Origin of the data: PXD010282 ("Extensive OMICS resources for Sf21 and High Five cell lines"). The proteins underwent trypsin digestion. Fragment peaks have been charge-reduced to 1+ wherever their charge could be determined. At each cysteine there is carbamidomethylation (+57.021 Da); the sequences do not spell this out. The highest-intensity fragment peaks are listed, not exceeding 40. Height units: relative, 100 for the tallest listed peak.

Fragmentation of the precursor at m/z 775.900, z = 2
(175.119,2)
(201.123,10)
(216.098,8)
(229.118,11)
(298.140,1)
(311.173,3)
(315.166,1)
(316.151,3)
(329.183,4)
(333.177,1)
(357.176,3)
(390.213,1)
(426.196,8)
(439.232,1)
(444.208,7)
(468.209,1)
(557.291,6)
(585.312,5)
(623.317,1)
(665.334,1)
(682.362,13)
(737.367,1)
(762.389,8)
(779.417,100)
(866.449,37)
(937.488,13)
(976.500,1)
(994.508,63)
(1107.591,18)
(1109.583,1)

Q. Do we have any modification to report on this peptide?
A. None.

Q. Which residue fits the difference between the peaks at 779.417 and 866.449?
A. A difference of 87.032 is observed; it matches serine (S), residue mass 87.032.

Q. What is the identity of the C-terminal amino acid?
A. Arginine, written R.

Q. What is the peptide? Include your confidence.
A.
1) DLSQLGASPPPGQQR: firm, 99%

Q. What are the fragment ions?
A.
175.12: y(1)
585.31: y(5)
682.36: y(6)
779.42: y(7)
390.21: y(7)^2
866.45: y(8)
937.49: y(9)
994.51: y(10)
1107.59: y(11)
229.12: b(2)
316.15: b(3)
444.21: b(4)
557.29: b(5)
665.33: y(6)-NH3
762.39: y(7)-NH3
976.50: y(10)-H2O
298.14: b(3)-H2O
426.20: b(4)-H2O
201.12: a(2)
216.10: int(SQ)
311.17: int(LSQ-H2O)
329.18: int(LSQ)

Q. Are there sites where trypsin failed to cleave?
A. No missed sites.

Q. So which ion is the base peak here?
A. Peak m/z 779.417 -> y(7): the last 7 residues (PPPGQQR), charge 1+.

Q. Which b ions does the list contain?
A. b2, b3, b4 and b5.

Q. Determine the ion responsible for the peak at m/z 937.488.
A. The signal at m/z 937.488 is annotated y(9): the last 9 residues (ASPPPGQQR), charge 1+.